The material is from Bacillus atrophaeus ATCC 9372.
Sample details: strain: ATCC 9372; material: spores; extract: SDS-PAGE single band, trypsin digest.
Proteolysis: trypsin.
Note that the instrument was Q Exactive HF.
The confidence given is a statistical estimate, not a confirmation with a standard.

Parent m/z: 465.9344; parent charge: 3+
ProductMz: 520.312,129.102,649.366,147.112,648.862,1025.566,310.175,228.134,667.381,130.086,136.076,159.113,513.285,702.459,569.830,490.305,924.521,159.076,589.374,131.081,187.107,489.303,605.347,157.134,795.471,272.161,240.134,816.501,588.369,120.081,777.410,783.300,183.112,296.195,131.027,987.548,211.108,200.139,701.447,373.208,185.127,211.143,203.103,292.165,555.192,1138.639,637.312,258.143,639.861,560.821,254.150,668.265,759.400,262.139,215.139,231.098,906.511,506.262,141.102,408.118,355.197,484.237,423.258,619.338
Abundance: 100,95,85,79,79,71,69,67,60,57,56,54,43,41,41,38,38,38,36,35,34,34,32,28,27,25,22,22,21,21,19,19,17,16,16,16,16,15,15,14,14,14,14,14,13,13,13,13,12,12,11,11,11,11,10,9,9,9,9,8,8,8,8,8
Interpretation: VSALTEKFPLYK
Match probability: 99%
Modified residues: none | Calculated monoisotopic mass: 1394.7810 Da | Precursor error: +0.3 ppm | From protein: Serine hydroxymethyltransferase (glyA, A0ABM5M243) | Taxon: Bacillus atrophaeus | Neutral mass: 1394.781 Da | Residues the ladder does not order: none
Interpreted peaks: immonium F (120.081), y1-H2O (129.102), y1-NH3 (130.086), internal SA-CO (131.081), immonium Y (136.076), y1 (147.112), internal AL-CO (157.134), internal SA (159.076), a2 (159.113), internal AL (185.127), b2 (187.107), internal TE-CO (203.103), internal PL (211.143), internal LT (215.139), internal TE (231.098), b3-H2O (240.134), internal SAL-H2O (254.150), b3 (258.143), internal SAL (272.161), y2-H2O (292.165), y2 (310.175), internal SALT (373.208), y3 (423.258), internal TEKF (506.262), y8(2+) (513.285), y4 (520.312), y9-H2O(2+) (560.821), y9(2+) (569.830), y10(2+) (605.347), y11-H2O(2+) (639.861), y11(2+) (648.862), y11(2+) iso1 (649.366), y5 (667.381), y6 (795.471), y7-H2O (906.511), y7 (924.521), y8 (1025.566), y9 (1138.639)